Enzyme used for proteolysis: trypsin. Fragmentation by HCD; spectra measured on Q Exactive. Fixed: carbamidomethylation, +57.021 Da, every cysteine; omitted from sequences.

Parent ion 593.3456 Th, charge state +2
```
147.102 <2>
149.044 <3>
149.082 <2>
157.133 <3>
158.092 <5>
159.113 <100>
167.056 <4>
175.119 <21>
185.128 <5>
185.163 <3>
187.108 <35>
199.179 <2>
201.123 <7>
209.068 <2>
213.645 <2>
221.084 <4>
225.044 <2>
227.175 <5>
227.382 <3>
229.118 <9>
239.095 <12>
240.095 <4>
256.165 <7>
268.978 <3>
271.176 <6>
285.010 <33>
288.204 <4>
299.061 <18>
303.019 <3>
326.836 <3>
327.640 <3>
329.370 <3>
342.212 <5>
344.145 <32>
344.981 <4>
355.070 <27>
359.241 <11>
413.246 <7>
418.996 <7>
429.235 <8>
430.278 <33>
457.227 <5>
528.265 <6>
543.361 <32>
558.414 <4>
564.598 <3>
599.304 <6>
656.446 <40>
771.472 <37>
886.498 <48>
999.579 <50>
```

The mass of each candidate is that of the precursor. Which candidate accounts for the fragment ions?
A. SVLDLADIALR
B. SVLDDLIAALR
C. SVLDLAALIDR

Choice B, SVLDDLIAALR. Matching the b and y ions to the spectrum gives 7 for A, 10 for B and 5 for C.

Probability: 99%
Peak assignments: 157.13 int(IA-CO), 158.09 y1-NH3, 159.11 a2, 175.12 y1, 185.13 int(IA), 187.11 b2, 199.18 int(LI-CO), 201.12 int(LD-CO), 227.18 int(LI), 229.12 int(LD), 256.17 int(IAA), 271.18 y2-NH3, 288.20 y2, 342.21 y3-NH3, 344.15 int(LDD), 359.24 y3, 413.25 y4-NH3, 430.28 y4, 457.23 int(LDDL), 543.36 y5, 656.45 y6, 771.47 y7, 886.50 y8, 999.58 y9